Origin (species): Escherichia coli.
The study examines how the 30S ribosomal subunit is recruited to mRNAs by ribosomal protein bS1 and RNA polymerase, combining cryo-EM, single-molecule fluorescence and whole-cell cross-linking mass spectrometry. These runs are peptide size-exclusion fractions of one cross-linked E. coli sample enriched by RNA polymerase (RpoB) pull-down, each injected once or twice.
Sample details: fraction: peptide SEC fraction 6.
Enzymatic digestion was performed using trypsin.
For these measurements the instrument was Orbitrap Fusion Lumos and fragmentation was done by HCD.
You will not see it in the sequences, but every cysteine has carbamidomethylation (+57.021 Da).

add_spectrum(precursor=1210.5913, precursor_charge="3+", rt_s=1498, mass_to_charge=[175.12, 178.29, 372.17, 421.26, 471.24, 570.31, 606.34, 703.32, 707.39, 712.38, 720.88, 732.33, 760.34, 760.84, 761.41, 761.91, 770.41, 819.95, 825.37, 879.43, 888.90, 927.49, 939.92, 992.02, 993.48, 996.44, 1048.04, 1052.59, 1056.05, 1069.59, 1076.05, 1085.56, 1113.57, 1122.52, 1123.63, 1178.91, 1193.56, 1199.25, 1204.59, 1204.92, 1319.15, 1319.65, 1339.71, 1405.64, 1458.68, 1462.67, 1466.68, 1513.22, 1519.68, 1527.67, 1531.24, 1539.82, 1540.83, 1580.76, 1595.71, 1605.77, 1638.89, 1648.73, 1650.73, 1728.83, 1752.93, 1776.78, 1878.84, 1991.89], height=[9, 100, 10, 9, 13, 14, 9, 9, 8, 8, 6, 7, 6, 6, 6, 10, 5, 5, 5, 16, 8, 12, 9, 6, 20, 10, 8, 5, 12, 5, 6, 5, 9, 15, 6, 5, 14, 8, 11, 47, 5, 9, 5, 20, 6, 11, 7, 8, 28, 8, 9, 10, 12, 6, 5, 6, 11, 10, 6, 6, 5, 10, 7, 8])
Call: GWQVVKPGTVATDTVVNTGAEGGPDAENGDTGQFVR [0.99]
Modified residues: none
Chemical formula: C155H241N45O56
Intensity explained: 65%
Bond coverage: 24 of 35
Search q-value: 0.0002
Taxon: Escherichia coli
Precursor neutral mass: 3628.752 Da
Residues whose order the peaks leave open: G1-Q3, P7-V10, T12-D13, G19-A20, P24-D25, G29-D30, G32-Q33, F34-V35
Matched peaks:
1204.92: p-NH3^3
1519.68: y15
1405.64: y13
993.48: y9
879.43: y8
1122.52: y10
570.31: b5
1193.56: y11
471.24: b4
1056.05: b21^2
927.49: b18^2
1540.83: b15 13C
1462.67: y14
1204.59: p-H2O^3
1638.89: b16
1648.73: y16
996.44: y20^2
1776.78: y18
1539.82: b15
372.17: b3
761.91: b15-H2O^2 13C
175.12: y1
421.26: y3
1319.65: b27^2 13C
703.32: y13^2
606.34: y5
707.39: y6
888.90: y18^2
1991.89: y20
1466.68: y30^2
761.41: b15-H2O^2
760.84: y15^2 13C
720.88: b14^2
1123.63: b11
760.34: y15^2
1076.05: b22-NH3^2
1052.59: b10
770.41: b15^2
1319.15: b27^2
819.95: b16^2
1752.93: b17
1339.71: b13